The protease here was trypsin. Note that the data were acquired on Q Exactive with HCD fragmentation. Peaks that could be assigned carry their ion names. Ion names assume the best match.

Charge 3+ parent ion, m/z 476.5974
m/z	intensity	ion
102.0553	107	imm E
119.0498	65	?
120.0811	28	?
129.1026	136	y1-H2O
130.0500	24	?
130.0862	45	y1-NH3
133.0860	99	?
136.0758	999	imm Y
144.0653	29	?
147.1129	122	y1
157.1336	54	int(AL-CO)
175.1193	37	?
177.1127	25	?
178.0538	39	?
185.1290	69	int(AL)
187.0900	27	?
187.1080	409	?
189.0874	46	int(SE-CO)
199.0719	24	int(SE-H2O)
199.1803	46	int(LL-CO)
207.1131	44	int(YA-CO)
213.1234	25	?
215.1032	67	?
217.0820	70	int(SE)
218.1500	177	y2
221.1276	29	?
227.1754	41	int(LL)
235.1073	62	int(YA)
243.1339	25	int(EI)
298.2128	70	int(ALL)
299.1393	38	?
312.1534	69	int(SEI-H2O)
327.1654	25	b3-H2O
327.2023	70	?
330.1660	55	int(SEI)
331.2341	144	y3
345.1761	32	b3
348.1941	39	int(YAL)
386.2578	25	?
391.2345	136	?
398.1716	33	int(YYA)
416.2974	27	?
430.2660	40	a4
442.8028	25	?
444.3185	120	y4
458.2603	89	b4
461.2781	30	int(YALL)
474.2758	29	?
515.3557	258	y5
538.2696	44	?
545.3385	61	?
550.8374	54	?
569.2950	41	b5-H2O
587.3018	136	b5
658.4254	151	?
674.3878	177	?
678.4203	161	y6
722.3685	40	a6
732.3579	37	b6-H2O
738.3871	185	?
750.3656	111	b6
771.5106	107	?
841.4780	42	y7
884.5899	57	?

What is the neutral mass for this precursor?
(m/z − 1.00728) × 3 = 1426.770 Da.

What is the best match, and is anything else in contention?
KSEIEYYALLAK 0.99